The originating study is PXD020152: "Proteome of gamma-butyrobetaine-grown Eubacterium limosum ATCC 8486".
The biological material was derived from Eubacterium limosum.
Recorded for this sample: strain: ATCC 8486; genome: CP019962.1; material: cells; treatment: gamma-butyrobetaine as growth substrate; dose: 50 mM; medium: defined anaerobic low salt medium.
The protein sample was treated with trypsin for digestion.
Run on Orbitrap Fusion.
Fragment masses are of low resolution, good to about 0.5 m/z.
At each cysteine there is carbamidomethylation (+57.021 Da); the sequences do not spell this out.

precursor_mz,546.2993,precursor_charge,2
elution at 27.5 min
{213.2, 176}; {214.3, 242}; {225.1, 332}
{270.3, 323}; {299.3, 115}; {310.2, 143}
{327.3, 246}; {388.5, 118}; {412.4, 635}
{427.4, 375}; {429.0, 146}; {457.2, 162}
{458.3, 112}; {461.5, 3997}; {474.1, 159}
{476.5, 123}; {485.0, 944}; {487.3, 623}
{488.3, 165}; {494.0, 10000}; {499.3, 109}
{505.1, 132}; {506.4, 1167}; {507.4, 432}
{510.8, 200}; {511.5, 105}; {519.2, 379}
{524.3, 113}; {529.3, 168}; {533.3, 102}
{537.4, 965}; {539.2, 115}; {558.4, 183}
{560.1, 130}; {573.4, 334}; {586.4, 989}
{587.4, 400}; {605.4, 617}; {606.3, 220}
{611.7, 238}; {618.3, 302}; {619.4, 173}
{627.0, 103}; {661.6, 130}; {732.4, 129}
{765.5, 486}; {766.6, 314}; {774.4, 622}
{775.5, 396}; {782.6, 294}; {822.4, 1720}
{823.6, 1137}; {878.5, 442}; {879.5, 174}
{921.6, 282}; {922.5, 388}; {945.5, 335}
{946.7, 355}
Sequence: GLVGCVPVYK [99%]
Modified residues: only the fixed ones; Monoisotopic mass: 1090.5845 Da; Explained intensity: 42%; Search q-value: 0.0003; Stretches of unproven order: G1-L2, P7-V8
Assignments: 506.4 y4 | 605.4 y5 | 765.5 y6 | 822.4 y7 | 921.6 y8 | 461.5 y8^2+ | 270.3 b3 | 327.3 b4 | 487.3 b5 | 586.4 b6 | 782.6 b8 | 945.5 b9 | 537.4 parent-H2O^2+ | 507.4 y4 iso1 | 606.3 y5 iso1 | 766.6 y6 iso1 | 823.6 y7 iso1